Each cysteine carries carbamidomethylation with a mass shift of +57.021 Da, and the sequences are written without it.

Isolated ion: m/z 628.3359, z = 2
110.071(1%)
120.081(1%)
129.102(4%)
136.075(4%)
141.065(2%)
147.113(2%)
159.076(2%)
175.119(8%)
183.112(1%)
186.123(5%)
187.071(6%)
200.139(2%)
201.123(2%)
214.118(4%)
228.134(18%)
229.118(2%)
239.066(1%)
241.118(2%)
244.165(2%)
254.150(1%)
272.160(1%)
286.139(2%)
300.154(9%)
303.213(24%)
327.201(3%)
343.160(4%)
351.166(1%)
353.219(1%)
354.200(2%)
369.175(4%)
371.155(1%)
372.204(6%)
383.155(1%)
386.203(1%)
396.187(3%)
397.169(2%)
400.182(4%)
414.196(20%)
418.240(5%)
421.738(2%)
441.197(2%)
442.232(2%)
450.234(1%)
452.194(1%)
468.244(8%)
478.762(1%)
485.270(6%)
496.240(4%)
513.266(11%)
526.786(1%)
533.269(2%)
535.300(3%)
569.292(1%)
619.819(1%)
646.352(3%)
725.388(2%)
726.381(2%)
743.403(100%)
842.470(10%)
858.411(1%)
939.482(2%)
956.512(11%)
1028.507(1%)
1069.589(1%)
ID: ADLNVPLDDKR (99%)
Calculated mass: 1254.6568 Da
Bonds covered: 9 of 10
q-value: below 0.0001
Protein: Phosphoglycerate kinase (AXG93_1543s1030, A0A176VXE6)
Position in protein: 120-130
Organism: Marchantia polymorpha
Fragment matches:
- a(2), 159.076
- y(1), 175.119
- internal-NV-CO, 186.123
- b(2), 187.071
- internal-LN-CO, 200.139
- internal-DL-CO, 201.123
- internal-NV, 214.118
- internal-LN, 228.134
- internal-DL, 229.118
- a(3), 272.160
- b(3), 300.154
- y(2), 303.213
- internal-LNV, 327.201
- internal-DLN, 343.160
- y(6)^2, 372.204
- a(4), 386.203
- b(4)-H2O, 396.187
- b(4)-NH3, 397.169
- b(4), 414.196
- y(3), 418.240
- y(7)^2, 421.738
- internal-PLDD, 441.197
- internal-DLNV, 442.232
- y(8)^2, 478.762
- a(5), 485.270
- b(5)-NH3, 496.240
- b(5), 513.266
- y(9)-NH3^2, 526.786
- y(4), 533.269
- y(9)^2, 535.300
- internal-PLDDK, 569.292
- p-NH3^2, 619.819
- y(5), 646.352
- y(6)-H2O, 725.388
- y(6)-NH3, 726.381
- y(6), 743.403
- y(7), 842.470
- y(8)-NH3, 939.482
- y(8), 956.512
- y(9), 1069.589

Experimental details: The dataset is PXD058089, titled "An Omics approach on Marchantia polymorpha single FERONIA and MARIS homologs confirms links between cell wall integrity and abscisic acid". Organism of origin: Marchantia polymorpha. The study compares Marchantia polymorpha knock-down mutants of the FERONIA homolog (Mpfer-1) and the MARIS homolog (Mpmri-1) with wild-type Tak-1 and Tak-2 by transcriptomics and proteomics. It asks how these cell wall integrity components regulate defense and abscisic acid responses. Sample details: run type: fraction series; material: thallus with rhizoids; pooled conditions: Tak-1, Tak-2, Mpfer-1, Mpmri-1; extract: strong cation exchange fractionation; fraction: SCX fraction 8. The protease used was trypsin. Data were collected with HCD fragmentation on Q Exactive Plus.